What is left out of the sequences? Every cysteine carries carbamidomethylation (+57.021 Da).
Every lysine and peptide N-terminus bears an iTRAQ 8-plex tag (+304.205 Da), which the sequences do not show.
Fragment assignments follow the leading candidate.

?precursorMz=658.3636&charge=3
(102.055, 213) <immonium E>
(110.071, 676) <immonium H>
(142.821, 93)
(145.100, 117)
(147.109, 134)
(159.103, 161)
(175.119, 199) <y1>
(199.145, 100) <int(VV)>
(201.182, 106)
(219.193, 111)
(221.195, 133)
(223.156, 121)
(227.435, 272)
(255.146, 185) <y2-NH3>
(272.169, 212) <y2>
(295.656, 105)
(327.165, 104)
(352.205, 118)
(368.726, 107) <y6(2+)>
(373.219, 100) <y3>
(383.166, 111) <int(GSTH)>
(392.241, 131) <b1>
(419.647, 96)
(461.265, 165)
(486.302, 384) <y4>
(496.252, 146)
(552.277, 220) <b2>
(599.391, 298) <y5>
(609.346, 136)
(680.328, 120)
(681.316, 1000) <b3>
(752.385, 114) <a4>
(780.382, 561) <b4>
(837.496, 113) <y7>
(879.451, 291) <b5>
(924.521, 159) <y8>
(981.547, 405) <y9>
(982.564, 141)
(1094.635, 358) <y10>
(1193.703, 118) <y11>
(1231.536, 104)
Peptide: SCEVVIGSTHILTPR
Assignment confidence: 99%
Alternative assignments: nothing close
Molecular formula: C78[13C]7H145N24[15N]O26S
Precursor mass error: -1.5 ppm
Share of listed intensity explained: 71%
Bonds covered: 14 of 14
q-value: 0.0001
Taxon: Capra hircus
Observed mass: 1972.069 Da
Order not shown by the fragments: none

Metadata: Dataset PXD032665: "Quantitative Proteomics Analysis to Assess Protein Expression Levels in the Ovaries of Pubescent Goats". The biological source of the sample is Capra hircus. Protease: trypsin. MS/MS acquired on Q Exactive HF.